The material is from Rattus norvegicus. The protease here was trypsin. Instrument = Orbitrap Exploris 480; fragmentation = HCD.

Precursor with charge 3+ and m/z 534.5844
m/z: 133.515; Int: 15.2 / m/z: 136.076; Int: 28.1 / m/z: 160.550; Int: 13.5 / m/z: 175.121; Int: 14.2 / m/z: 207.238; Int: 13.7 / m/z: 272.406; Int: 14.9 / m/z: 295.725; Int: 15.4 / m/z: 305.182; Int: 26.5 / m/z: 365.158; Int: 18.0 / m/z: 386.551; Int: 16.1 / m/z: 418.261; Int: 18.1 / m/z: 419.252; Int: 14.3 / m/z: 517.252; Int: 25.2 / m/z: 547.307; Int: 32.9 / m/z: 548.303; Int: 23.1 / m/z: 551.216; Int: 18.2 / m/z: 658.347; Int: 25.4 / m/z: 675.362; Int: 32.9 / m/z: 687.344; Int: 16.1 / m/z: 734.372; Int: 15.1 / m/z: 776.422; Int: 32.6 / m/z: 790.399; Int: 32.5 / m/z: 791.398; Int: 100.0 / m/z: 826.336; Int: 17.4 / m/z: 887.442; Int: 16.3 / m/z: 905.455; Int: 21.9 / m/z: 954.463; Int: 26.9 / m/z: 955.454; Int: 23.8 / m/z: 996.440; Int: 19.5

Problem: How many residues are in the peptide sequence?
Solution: Length: 17 residues.

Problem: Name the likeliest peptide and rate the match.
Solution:
#1 GGGGPGGEQETQELASK - almost certain

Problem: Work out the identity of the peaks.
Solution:
y3	305.182
y4	418.261
y5	547.307
y6	675.362
y7	776.422
y8	905.455
y9++	517.252
y13++	687.344
b10	826.336
y6-NH3	658.347
y8-H2O	887.442
b6-H2O	365.158
b8-H2O	551.216

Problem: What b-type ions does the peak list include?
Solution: b10.

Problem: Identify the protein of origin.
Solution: Transcriptional regulator protein Pur-beta (Purb, Q68A21), residues 24 to 40; the same sequence is also encoded elsewhere (other genes: 1).

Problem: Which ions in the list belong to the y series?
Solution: y3, y4, y5, y6, y7, y8, y9 and y13.

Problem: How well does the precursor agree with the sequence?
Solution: The expected m/z is 534.5849, making the error -0.9 ppm.